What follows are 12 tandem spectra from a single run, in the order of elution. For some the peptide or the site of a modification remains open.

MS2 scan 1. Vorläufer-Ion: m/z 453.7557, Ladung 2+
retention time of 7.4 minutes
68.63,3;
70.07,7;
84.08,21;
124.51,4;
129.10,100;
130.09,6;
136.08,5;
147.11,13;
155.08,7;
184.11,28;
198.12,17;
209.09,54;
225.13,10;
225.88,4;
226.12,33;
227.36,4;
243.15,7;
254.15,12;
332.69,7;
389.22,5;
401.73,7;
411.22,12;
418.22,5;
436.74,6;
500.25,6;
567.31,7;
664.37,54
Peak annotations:
129.10 → y1-H2O
664.37 → y6
226.12 → b2-NH3
84.08 → imm K-NH3
147.11 → y1
254.15 → int PGV
411.22 → y3
225.13 → b2-H2O
567.31 → y5
243.15 → b2
332.69 → y6²⁺
70.07 → imm P
130.09 → y1-NH3
136.08 → imm Y
Proposed peptide: NKPGVYTK
ID confidence: likely
Other candidates: none in contention
Measured neutral mass: 905.497 Da

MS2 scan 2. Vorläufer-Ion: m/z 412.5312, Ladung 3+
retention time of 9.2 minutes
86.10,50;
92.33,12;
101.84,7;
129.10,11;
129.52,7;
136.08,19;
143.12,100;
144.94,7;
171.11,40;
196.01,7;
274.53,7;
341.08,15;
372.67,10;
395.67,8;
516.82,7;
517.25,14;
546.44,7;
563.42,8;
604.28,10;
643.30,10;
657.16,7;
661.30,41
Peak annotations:
143.12 → a2
86.10 → imm L/I
661.30 → y6
171.11 → b2
517.25 → y4
604.28 → y5
643.30 → y6-H2O
395.67 → y7-H2O²⁺
Proposed peptide: AVLGSM(+15.99)GSNNNR
ID confidence: very likely
Other candidates: none in contention
Matched intensity: 68% | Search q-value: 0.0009 | Measured neutral mass: 1234.572 Da

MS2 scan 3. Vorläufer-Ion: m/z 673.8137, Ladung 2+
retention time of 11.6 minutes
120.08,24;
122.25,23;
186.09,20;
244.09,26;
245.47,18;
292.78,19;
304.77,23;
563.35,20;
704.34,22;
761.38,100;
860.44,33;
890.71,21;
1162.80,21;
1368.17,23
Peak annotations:
761.38 → y8
860.44 → y9
244.09 → b3
704.34 → y7
186.09 → int AN
Proposed peptide: GDANEVGASVDNAK
ID confidence: very likely
Other candidates: none in contention
Matched intensity: 51% | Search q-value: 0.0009 | Measured neutral mass: 1345.613 Da

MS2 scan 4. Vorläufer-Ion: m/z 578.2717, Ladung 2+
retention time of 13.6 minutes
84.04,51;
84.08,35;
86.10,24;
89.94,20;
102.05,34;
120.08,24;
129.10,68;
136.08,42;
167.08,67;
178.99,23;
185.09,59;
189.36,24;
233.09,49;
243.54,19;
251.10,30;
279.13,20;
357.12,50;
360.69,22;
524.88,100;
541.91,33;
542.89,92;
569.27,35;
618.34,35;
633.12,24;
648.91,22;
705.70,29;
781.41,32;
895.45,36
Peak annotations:
129.10 → y1-H2O
84.04 → imm E-H2O
357.12 → b3-H2O
233.09 → a2
136.08 → imm Y
895.45 → y7
618.34 → y5
569.27 → prec-H2O²⁺
84.08 → imm K-NH3
102.05 → a1
781.41 → y6
86.10 → imm L/I
Proposed peptide: EMNYDDLKK
ID confidence: very likely
Other candidates: none in contention
Matched intensity: 45% | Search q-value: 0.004 | Measured neutral mass: 1154.529 Da

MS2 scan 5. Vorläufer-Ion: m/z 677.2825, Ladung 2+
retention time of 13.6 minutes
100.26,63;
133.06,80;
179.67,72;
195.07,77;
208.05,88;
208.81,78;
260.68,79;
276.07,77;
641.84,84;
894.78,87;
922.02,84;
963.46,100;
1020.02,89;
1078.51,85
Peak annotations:
963.46 → y9
1078.51 → y10
276.07 → b2
Proposed peptide: DC(+57.02)DGDVTTDVTR
ID confidence: toss-up
Other candidates: none in contention
Measured neutral mass: 1352.550 Da

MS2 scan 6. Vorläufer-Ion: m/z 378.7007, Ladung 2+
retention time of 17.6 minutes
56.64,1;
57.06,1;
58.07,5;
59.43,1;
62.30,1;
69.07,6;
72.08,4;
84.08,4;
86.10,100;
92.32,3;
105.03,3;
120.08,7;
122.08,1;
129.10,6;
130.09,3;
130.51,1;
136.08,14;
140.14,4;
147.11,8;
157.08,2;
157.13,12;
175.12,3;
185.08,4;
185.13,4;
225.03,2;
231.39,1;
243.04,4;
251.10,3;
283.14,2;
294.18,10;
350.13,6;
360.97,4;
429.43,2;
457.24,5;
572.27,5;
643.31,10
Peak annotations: nothing assigned
Proposed peptide: no reliable match
Measured neutral mass: 755.387 Da

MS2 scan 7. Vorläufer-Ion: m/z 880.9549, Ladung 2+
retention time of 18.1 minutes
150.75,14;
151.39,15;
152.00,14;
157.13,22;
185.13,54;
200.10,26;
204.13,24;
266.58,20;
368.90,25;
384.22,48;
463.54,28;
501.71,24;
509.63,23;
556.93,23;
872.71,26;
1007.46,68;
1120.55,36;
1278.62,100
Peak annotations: nothing assigned
Proposed peptide: unassigned
Measured neutral mass: 1759.895 Da

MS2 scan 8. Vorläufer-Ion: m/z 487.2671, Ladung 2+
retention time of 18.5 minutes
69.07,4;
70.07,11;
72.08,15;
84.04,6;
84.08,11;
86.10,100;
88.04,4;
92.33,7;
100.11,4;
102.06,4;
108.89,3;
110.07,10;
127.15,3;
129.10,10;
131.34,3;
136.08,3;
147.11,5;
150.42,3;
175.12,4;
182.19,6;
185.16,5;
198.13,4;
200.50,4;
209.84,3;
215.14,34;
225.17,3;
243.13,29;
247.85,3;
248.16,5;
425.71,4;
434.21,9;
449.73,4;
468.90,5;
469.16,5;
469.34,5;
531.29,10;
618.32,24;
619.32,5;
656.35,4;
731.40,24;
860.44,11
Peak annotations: nothing assigned
Proposed peptide: no peptide assigned
Measured neutral mass: 972.520 Da

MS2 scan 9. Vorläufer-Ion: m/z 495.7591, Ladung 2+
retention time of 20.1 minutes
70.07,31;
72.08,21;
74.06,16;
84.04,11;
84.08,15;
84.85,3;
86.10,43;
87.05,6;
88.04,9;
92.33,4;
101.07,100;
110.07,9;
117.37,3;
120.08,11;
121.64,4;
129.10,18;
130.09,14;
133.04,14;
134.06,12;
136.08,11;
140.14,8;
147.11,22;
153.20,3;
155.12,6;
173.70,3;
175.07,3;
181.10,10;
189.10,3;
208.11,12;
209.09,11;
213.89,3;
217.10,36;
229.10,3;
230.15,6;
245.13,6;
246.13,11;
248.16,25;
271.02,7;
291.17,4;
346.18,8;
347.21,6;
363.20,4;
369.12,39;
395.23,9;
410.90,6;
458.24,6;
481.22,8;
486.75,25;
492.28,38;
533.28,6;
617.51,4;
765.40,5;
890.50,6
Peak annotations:
101.07 → a1
86.10 → imm L/I
369.12 → b3-NH3
492.28 → y4
70.07 → imm P
248.16 → y2
486.75 → prec-H2O²⁺
147.11 → y1
129.10 → y1-H2O
74.06 → imm T
84.08 → imm K-NH3
130.09 → y1-NH3
133.04 → imm C(cam)
208.11 → b2-H2O
84.04 → imm Q-NH3
209.09 → b2-NH3
120.08 → imm F
395.23 → y3
481.22 → b4-H2O
346.18 → int PFT
230.15 → y2-H2O
245.13 → int PF
765.40 → y6
Proposed peptide: QPC(+57.02)LPFTK
ID confidence: very likely
Other candidates: none in contention
Matched intensity: 69% | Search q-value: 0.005 | Measured neutral mass: 989.504 Da

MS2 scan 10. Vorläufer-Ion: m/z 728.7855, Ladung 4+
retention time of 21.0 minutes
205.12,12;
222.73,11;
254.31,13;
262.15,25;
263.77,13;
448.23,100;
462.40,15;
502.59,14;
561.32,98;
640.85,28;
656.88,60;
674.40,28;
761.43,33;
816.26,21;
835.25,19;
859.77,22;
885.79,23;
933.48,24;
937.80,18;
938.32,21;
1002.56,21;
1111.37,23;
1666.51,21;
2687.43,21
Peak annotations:
448.23 → y3
561.32 → y4
761.43 → y6
674.40 → y5
262.15 → y2
933.48 → y8
859.77 → b15²⁺
816.26 → b14²⁺
937.80 → b17-H2O²⁺
Proposed peptide: MNRDDDDDDDHDGDSSSSGDSLLWSR
ID confidence: very likely
Other candidates: none in contention
Matched intensity: 54% | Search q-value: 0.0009 | Measured neutral mass: 2911.113 Da

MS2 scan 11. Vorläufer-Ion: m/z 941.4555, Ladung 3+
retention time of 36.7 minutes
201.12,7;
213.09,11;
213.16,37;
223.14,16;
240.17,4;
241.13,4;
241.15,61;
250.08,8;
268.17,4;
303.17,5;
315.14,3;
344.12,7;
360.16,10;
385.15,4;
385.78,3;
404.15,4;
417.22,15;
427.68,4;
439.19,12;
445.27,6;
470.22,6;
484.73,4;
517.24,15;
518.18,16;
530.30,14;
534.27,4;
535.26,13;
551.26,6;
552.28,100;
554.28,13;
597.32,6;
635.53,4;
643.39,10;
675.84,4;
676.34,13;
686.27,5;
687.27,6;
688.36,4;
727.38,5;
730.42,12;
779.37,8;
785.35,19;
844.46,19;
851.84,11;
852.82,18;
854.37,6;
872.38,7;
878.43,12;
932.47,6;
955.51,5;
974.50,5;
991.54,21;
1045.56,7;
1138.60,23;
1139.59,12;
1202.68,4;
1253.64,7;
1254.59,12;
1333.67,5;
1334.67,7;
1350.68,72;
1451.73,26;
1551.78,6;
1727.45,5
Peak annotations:
1350.68 → y11
1451.73 → y12
1138.60 → y9
991.54 → y8
844.46 → y7
785.35 → b10
518.18 → b7
417.22 → y3
530.30 → y4
730.42 → y6
360.16 → int PDF
643.39 → y5
872.38 → b11
1334.67 → y11-NH3+i
1253.64 → y10
854.37 → b11-H2O
974.50 → y8-NH3
303.17 → y2
686.27 → b9
1333.67 → y11-NH3
385.15 → b6-H2O
675.84 → y11²⁺
268.17 → int PAV
Proposed peptide: SSGGGGDPAVSLEGTVTPDFFNSILNQR
ID confidence: near certain
Other candidates: none in contention
Matched intensity: 39% | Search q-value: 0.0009 | Measured neutral mass: 2821.345 Da

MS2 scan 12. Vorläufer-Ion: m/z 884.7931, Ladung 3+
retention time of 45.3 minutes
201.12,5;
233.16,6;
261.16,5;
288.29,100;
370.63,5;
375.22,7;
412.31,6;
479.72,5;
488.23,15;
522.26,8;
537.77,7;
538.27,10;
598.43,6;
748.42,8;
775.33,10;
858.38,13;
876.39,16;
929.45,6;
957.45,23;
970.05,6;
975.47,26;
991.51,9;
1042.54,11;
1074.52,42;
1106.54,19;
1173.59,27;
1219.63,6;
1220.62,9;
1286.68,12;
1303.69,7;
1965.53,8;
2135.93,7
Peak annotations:
1074.52 → b9
1173.59 → b10
975.47 → b8
957.45 → b8-H2O
1106.54 → y9
876.39 → b7
488.23 → b8²⁺
858.38 → b7-H2O
1286.68 → b11
775.33 → b6
538.27 → b9²⁺+i
991.51 → y8
522.26 → y4
748.42 → y6
537.77 → b9²⁺
375.22 → y3
1219.63 → y10
201.12 → int TV
Proposed peptide: FFHDDITVVVIFIDNELLM(+15.99)VEK
ID confidence: near certain
Other candidates: none in contention
Matched intensity: 58% | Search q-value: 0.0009 | Measured neutral mass: 2651.357 Da

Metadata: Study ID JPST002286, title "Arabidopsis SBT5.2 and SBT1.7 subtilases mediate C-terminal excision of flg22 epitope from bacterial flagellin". Conditions of this sample: organism: Arabidopsis thaliana; strain: Columbia; material: native 2D gel piece of submerged culture medium; genotype: wild type; medium: B5 liquid medium with 1% sucrose; extract: in-gel Lys-C/trypsin digest; in-gel activity: negative control spot. Digestion of the proteins employed trypsin. The mass spectrometer used was Q Exactive, with HCD as the fragmentation method.